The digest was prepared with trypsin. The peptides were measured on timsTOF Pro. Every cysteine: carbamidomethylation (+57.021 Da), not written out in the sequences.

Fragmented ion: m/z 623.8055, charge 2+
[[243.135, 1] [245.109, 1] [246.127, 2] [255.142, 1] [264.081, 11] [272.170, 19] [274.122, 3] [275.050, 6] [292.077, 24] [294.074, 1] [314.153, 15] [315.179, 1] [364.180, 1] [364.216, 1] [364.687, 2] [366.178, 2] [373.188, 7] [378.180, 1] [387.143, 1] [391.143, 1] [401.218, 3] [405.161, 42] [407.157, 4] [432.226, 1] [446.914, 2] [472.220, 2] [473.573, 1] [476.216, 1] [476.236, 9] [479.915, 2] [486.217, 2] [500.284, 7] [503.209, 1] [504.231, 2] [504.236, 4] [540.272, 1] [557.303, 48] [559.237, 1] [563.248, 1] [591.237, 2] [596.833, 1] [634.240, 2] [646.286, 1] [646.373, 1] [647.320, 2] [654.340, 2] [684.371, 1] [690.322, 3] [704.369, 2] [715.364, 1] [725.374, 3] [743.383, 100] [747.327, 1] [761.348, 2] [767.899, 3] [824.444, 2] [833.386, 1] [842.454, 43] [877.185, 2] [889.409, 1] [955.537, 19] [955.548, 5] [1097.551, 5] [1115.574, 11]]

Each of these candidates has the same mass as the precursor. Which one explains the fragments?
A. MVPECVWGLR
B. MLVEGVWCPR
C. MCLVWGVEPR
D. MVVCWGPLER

Select C (MCLVWGVEPR).

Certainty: 99%
Fragment assignments:
743.383  y6
557.303  y5
842.454  y7
405.161  b3
292.077  b2
955.537  y8
272.170  y2
264.081  a2
1115.574  y9
476.236  a4
373.188  int. CLV
500.284  y4
1097.551  y9-H2O
401.218  y3
690.322  b5
274.122  int. CL
725.374  y6-H2O
486.217  b4-H2O
246.127  int. CL-CO
504.231  b4
824.444  y7-H2O
472.220  int. WGVE
747.327  b6
540.272  y5-NH3
255.142  y2-NH3